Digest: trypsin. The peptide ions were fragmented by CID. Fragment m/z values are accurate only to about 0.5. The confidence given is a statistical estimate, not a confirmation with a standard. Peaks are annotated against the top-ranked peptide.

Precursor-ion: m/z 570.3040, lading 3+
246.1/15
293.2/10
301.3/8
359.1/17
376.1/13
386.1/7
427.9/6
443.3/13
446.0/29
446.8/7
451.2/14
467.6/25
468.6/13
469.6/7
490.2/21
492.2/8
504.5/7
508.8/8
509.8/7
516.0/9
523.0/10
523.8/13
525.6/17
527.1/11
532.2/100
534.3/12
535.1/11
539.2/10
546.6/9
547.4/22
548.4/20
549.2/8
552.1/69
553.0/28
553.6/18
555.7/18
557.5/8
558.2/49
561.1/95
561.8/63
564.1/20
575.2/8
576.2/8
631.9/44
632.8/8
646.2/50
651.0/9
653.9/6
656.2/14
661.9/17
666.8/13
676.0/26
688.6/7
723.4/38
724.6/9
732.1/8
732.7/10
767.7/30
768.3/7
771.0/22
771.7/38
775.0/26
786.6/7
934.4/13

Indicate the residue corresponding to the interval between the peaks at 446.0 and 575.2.
The difference is 129.2, which corresponds to glutamate (E), residue mass 129.0.

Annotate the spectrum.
{"y2": 246.1, "y3": 359.1, "y4": 446.0, "y5": 575.2, "y6": 646.2, "y7": 775.0, "y9(2+)": 527.1, "b4": 656.2, "b5(2+)": 386.1, "b6": 934.4, "b6(2+)": 467.6, "b7(2+)": 532.2, "b9(2+)": 631.9, "b10(2+)": 676.0, "b11(2+)": 732.1, "b12(2+)": 767.7, "b10-H2O(2+)": 666.8, "b11-H2O(2+)": 723.4}

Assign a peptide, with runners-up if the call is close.
(tmt)-LELADYEAESLAR [confident, 99%]

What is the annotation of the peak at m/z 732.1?
It is b11(2+) at m/z 732.1: the first 11 residues (LELADYEAESL), charge 2+.

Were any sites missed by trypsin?
None were missed.

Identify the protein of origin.
Regulator of G-protein signaling 7 (RGS7, P49802), residues 143 to 155.

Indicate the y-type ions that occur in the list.
y2, y3, y4, y5, y6, y7 and y9.